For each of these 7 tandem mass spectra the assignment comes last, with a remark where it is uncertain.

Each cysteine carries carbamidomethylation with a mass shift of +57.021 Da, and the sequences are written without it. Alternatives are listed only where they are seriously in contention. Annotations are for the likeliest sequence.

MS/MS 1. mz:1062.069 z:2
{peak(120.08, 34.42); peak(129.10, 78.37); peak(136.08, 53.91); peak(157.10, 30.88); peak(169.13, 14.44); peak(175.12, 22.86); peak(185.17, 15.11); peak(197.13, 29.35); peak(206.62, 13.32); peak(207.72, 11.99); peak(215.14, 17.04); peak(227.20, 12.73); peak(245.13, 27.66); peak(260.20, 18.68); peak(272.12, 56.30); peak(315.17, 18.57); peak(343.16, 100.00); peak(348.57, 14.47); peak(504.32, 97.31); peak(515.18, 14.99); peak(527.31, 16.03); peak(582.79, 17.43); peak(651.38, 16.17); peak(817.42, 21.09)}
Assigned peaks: 260.20 is y2 | 504.32 is y4 | 651.38 is y5 | 157.10 is b2 | 272.12 is b3 | 343.16 is b4 | 129.10 is a2 | 315.17 is a4 | 245.13 is internal FP | 120.08 is immonium F | 136.08 is immonium Y
Proposed peptides:
#1 GVDAIVYATGYLFTFPFLK picked at isotope +1 (probable, 85%)
#2 other (unlikely, 15%)

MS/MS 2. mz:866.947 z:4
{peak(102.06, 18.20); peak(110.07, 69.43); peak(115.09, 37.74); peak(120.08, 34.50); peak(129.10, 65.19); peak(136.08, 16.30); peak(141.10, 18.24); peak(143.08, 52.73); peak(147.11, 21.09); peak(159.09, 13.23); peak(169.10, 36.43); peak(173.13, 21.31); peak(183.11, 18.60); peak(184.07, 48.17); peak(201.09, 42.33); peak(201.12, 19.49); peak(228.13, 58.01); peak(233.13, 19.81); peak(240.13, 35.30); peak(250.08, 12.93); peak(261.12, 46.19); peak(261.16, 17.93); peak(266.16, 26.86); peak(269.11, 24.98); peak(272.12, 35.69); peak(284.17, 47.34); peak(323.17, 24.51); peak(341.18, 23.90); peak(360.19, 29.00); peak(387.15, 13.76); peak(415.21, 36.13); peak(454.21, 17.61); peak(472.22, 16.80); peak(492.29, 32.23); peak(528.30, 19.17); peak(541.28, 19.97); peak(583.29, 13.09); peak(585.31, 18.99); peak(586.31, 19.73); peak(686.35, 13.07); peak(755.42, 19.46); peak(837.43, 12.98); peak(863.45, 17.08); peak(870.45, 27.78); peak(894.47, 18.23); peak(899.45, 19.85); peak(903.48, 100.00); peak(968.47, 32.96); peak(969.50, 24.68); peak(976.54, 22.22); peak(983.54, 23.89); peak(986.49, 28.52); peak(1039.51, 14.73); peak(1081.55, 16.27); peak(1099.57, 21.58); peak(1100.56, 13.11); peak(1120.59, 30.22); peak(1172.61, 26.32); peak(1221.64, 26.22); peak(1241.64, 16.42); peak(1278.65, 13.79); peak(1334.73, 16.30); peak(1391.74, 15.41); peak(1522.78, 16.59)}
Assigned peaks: 147.11 is y1 | 284.17 is y2 | 415.21 is y3 | 528.30 is y4 | 755.42 is y6 | 870.45 is y7 | 983.54 is y8 | 1120.59 is y9 | 1221.64 is y10 | 1334.73 is y11 | 903.48 is y16^2 | 143.08 is b2 | 272.12 is b3 | 387.15 is b4 | 899.45 is b9 | 986.49 is b10 | 1099.57 is b11 | 1241.64 is b13 | 129.10 is y1-H2O | 266.16 is y2-H2O | 894.47 is y16-H2O^2 | 968.47 is b10-H2O | 1081.55 is b11-H2O | 541.28 is b11-H2O^2 | 115.09 is a2 | 141.10 is internal PA-CO | 169.10 is internal PA | 173.13 is internal LS-CO | 183.11 is internal LS-H2O | 201.09 is internal AE | 201.12 is internal LS | 228.13 is internal NI | 240.13 is internal PAA | 269.11 is internal MH | 341.18 is internal PAAT | 472.22 is internal PAATM | 585.31 is internal PAATML | 102.06 is immonium E | 110.07 is immonium H | 586.31 is internal PAATML 13C
Proposed peptides:
#1 AAEDGVDKLSIAAESSIPAATMLTHLDNIIMHK picked at isotope +2 (confident, 99%)

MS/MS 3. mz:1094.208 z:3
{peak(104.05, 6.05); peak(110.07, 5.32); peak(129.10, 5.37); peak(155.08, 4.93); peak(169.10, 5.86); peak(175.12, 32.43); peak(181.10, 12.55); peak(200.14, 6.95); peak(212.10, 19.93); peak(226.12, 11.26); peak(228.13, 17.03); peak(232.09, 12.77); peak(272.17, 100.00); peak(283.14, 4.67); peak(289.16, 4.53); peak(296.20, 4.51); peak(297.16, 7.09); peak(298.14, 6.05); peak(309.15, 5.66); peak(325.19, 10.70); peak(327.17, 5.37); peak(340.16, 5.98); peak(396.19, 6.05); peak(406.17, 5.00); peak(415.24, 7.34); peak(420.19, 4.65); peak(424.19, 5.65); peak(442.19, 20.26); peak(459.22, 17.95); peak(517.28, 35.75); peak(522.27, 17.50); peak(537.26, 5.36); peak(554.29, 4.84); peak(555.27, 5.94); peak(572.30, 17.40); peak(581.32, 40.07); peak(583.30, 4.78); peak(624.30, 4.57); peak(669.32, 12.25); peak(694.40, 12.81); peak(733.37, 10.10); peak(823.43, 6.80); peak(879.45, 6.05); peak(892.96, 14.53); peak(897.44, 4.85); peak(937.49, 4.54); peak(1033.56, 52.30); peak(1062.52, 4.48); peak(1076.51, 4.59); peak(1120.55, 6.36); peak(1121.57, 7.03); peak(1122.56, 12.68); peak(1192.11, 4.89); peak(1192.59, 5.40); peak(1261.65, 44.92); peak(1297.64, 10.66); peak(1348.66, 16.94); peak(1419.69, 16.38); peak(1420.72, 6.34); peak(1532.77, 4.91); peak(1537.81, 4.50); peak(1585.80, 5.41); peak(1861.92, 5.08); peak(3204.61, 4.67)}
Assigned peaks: 175.12 is y1 | 581.32 is y5 | 694.40 is y6 | 1033.56 is y10 | 517.28 is y10^2 | 1261.65 is y12 | 1348.66 is y13 | 1419.69 is y14 | 1861.92 is y18 | 1192.11 is y25^2 | 1297.64 is y27^2 | 232.09 is b3 | 459.22 is b5 | 572.30 is b6 | 897.44 is b9 | 1122.56 is b12 | 823.43 is y16-H2O^2 | 327.17 is b4-H2O | 442.19 is b5-NH3 | 554.29 is b6-H2O | 555.27 is b6-NH3 | 669.32 is b7-NH3 | 879.45 is b9-H2O | 155.08 is internal GP | 169.10 is internal PA | 200.14 is internal LN-CO | 212.10 is internal NP | 226.12 is internal PAG | 228.13 is internal LN | 283.14 is internal NPA | 297.16 is internal PGAA | 309.15 is internal PNP | 325.19 is internal INP | 340.16 is internal NPAG | 104.05 is immonium M | 110.07 is immonium H
Proposed peptides:
#1 SGSLNINPNPAGPGAAPTMIASPMPGGQLPATHR picked at isotope +1 (unlikely, 25%)
#2 SGSLNIN[Deamidated]PNPAGPGAAPTMIASPMPGGQLPATHR (unlikely, 10%)
#3 other (likely, 65%)

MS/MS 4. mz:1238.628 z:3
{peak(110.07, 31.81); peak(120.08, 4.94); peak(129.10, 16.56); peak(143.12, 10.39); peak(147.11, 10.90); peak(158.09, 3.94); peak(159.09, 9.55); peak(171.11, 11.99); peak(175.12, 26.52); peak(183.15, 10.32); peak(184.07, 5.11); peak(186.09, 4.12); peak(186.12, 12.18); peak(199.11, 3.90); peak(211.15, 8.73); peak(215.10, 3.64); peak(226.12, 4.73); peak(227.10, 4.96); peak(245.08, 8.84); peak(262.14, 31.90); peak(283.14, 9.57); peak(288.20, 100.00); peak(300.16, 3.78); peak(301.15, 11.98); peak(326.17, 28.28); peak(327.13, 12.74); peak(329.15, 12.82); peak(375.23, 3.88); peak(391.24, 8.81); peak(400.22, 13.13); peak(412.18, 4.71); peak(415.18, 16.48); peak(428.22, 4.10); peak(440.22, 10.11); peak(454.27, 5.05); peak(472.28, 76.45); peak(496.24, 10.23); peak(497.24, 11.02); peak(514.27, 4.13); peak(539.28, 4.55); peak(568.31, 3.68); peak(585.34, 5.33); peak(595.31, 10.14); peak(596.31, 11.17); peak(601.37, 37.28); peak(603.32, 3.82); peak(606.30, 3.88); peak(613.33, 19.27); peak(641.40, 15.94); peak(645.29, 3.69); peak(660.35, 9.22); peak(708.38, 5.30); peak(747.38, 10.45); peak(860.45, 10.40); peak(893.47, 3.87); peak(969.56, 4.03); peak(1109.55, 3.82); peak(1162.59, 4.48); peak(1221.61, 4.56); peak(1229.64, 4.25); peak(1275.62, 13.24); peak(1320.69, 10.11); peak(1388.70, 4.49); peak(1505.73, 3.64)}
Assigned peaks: 147.11 is y1 | 262.14 is y2 | 375.23 is y3 | 472.28 is y4 | 603.32 is y5 | 660.35 is y6 | 747.38 is y7 | 860.45 is y8 | 1275.62 is y12 | 1388.70 is y13 | 186.12 is b2 | 301.15 is b3 | 400.22 is b4 | 514.27 is b5 | 613.33 is b6 | 1109.55 is b10 | 893.47 is b16^2 | 1162.59 is b21^2 | 129.10 is y1-H2O | 454.27 is y4-H2O | 283.14 is b3-H2O | 497.24 is b5-NH3 | 596.31 is b6-NH3 | 585.34 is a6 | 143.12 is internal IG-CO | 171.11 is internal IG | 183.15 is internal LP-CO | 211.15 is internal LP | 215.10 is internal DV | 326.17 is internal PLD | 327.13 is internal PND | 329.15 is internal DVN | 428.22 is internal DVNV | 440.22 is internal PNDL | 539.28 is internal PNDLV | 110.07 is immonium H | 120.08 is immonium F | 159.09 is immonium W
Proposed peptides:
#1 GKDVNVPFHN[Deamidated]VLPMVHPNDLVIGGWDISGMPLDK picked at isotope +2 (likely, 70%)
#2 GKDVNVPFHNVLPMVHPN[Deamidated]DLVIGGWDISGMPLDK picked at isotope +2 (unlikely, 15%)
#3 other (unlikely, 15%)

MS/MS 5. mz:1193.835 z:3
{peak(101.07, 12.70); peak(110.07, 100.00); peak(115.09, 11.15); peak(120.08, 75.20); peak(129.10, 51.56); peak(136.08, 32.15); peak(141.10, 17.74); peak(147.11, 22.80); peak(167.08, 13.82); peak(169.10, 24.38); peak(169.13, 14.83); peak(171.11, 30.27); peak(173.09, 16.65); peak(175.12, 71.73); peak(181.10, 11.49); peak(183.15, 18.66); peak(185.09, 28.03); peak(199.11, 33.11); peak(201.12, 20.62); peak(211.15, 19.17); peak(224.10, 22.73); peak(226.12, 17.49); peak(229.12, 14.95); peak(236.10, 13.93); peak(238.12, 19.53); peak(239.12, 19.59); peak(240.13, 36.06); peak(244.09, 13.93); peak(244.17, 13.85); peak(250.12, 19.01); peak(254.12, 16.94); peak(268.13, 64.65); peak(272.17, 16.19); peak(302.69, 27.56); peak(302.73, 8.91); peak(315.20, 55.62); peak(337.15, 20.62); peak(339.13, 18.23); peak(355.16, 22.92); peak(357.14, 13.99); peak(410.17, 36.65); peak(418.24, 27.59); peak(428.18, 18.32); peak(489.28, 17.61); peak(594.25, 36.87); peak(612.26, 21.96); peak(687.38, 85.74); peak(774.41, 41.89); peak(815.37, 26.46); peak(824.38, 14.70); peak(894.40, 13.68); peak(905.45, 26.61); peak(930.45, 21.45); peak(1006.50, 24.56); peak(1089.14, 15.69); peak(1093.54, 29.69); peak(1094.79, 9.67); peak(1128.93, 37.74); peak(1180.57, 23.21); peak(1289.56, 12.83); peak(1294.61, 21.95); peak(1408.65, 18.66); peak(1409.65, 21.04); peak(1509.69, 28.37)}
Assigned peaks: 175.12 is y1 | 418.24 is y4 | 489.28 is y5 | 687.38 is y7 | 774.41 is y8 | 905.45 is y9 | 1006.50 is y10 | 1093.54 is y11 | 1180.57 is y12 | 1294.61 is y13 | 1408.65 is y14 | 1509.69 is y15 | 199.11 is b2 | 815.37 is y16-NH3^2 | 181.10 is b2-H2O | 268.13 is b3-H2O | 355.16 is b4-H3PO4 | 171.11 is a2 | 167.08 is internal PS-H2O | 173.09 is internal TA | 185.09 is internal PS | 201.12 is internal SL | 229.12 is internal LN[Deamidated] | 239.12 is internal TH | 110.07 is immonium H | 120.08 is immonium F | 1409.65 is y14 13C
Proposed peptides:
#1 TPSS[Phospho]PSLN[Deamidated]HDFFSDMSTHTNNSSTMSPTAGSVR picked at isotope +1 (unlikely, 30%)
#2 TPSS[Phospho]PSLNHDFFSDMSTHTNNSSTMSPTAGSVR picked at isotope +2 (unlikely, 20%)
#3 TPS[Phospho]SPSLNHDFFSDMSTHTNNSSTMSPTAGSVR picked at isotope +2 (unlikely, 15%)
#4 T[Phospho]PSSPSLNHDFFSDMSTHTNNSSTMSPTAGSVR picked at isotope +2 (unlikely, 5%)
#5 other (unlikely, 30%)

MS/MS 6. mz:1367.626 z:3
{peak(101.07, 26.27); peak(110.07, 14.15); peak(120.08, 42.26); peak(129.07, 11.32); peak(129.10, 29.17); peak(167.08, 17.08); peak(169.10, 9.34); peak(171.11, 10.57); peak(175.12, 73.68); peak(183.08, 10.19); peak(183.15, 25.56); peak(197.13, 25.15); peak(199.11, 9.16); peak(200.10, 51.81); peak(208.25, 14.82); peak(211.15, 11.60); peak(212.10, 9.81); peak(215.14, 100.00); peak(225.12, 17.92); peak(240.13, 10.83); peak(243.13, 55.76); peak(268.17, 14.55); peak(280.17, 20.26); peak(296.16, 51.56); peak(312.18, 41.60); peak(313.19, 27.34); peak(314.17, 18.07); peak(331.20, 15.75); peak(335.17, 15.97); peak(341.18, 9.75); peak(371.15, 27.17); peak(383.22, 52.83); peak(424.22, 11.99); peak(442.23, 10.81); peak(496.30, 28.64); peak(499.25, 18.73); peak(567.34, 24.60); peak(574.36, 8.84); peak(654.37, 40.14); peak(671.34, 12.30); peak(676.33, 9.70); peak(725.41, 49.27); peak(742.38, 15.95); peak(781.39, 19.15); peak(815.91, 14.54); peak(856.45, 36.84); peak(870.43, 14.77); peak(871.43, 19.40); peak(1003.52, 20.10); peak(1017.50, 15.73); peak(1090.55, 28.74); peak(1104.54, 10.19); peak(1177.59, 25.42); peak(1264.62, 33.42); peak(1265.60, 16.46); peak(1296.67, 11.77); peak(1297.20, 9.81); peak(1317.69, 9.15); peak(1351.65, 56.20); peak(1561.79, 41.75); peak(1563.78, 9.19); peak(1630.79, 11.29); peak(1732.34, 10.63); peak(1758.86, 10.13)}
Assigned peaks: 175.12 is y1 | 312.18 is y2 | 383.22 is y3 | 496.30 is y4 | 567.34 is y5 | 654.37 is y6 | 725.41 is y7 | 856.45 is y8 | 1003.52 is y9 | 1090.55 is y10 | 1177.59 is y11 | 1264.62 is y12 | 1351.65 is y13 | 676.33 is y13^2 | 1561.79 is y15 | 781.39 is y15^2 | 243.13 is b2 | 314.17 is b3 | 442.23 is b4 | 1630.79 is y16-H3PO4 | 815.91 is y16-H3PO4^2 | 1758.86 is y17-H3PO4 | 225.12 is b2-H2O | 296.16 is b3-H2O | 424.22 is b4-H2O | 215.14 is a2 | 171.11 is internal PT-CO | 183.15 is internal PI-CO | 199.11 is internal PT | 200.10 is internal AQ | 211.15 is internal PI | 313.19 is internal IAQ | 371.15 is internal PTGD | 499.25 is internal PTGDK | 101.07 is immonium Q | 110.07 is immonium H | 120.08 is immonium F
Proposed peptides:
#1 EIAQPTGDKTAAQFSVS[Phospho]PSTFQS[Phospho]PISSSSFMASALAHR picked at isotope +1 (unlikely, 30%)
#2 EIAQPT[Phospho]GDKTAAQFSVSPSTFQS[Phospho]PISSSSFMASALAHR picked at isotope +1 (unlikely, 20%)
#3 EIAQPTGDKT[Phospho]AAQFSVSPSTFQS[Phospho]PISSSSFMASALAHR picked at isotope +1 (unlikely, 20%)
#4 EIAQPTGDKTAAQFS[Phospho]VSPSTFQS[Phospho]PISSSSFMASALAHR picked at isotope +1 (unlikely, 15%)
#5 other (unlikely, 15%)

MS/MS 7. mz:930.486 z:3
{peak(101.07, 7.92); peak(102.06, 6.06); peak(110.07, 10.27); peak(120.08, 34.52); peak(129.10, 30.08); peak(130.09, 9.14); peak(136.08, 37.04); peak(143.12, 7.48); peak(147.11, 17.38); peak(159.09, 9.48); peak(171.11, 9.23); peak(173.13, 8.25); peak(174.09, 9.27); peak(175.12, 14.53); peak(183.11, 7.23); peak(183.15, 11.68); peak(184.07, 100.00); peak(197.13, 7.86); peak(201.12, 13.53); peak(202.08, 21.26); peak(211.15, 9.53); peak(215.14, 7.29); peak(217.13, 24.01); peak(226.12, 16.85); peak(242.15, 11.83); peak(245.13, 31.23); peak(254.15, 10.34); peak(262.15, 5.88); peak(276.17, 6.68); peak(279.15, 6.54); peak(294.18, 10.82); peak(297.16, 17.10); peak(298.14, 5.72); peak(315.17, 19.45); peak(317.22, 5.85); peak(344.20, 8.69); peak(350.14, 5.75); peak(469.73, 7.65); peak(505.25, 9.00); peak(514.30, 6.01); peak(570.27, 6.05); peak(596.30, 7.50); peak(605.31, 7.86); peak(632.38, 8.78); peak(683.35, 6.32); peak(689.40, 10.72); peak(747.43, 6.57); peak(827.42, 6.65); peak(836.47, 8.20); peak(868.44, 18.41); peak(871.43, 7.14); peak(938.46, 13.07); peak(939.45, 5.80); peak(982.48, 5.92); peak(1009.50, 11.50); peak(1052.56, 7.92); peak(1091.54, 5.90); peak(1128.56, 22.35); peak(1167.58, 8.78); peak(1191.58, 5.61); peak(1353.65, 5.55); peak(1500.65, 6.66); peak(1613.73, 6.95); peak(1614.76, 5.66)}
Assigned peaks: 147.11 is y1 | 294.18 is y2 | 632.38 is y5 | 689.40 is y6 | 836.47 is y7 | 1052.56 is y9 | 1167.58 is y10 | 1353.65 is y12 | 938.46 is b8 | 469.73 is b8^2 | 1009.50 is b9 | 505.25 is b9^2 | 605.31 is b11^2 | 1191.58 is b22^2 | 129.10 is y1-H2O | 130.09 is y1-NH3 | 276.17 is y2-H2O | 1091.54 is b10-NH3 | 596.30 is b11-H2O^2 | 101.07 is immonium Q | 102.06 is immonium E | 120.08 is immonium F | 136.08 is immonium Y
Proposed peptides:
#1 AFM[Oxidation]RPYGVAVTLISVDSEFGPQLFK picked at isotope +1 (confident, 99%)

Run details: Origin (species): Neurospora crassa. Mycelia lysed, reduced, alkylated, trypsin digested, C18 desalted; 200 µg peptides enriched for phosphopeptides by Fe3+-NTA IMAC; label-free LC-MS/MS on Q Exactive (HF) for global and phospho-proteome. The proteins underwent trypsin digestion.